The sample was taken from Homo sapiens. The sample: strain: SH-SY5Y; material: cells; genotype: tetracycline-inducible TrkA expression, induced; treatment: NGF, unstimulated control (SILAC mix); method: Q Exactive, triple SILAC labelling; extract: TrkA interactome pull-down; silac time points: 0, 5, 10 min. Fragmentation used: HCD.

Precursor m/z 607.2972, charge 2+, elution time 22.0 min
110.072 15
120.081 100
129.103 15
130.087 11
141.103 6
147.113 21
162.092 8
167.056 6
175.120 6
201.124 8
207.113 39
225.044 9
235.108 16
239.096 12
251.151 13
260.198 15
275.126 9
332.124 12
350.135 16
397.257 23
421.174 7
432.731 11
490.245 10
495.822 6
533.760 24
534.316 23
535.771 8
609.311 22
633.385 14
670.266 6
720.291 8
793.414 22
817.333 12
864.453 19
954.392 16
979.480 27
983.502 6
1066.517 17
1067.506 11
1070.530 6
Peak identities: 147.113 y1; 260.198 y2; 397.257 y3; 534.316 y4; 633.385 y5; 793.414 y6; 864.453 y7; 432.731 y7^2; 979.480 y8; 490.245 y8^2; 1066.517 y9; 533.760 y9^2; 235.108 b2; 350.135 b3; 421.174 b4; 817.333 b7; 954.392 b8; 129.103 y1-18; 130.087 y1-17; 332.124 b3-18; 207.113 a2; 251.151 internal HI; 275.126 internal HH; 110.072 imm. H; 120.081 imm. F
Match: FSDAC[+57.0215]VHHIK [0.99]
Theoretical neutral mass: 1212.5710 Da
Precursor error: +7.3 ppm
Share of listed intensity explained: 80%
Bond coverage: 9 of 9
Source protein: High affinity nerve growth factor receptor (NTRK1, P04629)
Position in protein: 497-506
Protein's organism: Homo sapiens
Precursor neutral mass: 1212.580 Da
Order taken from the database: none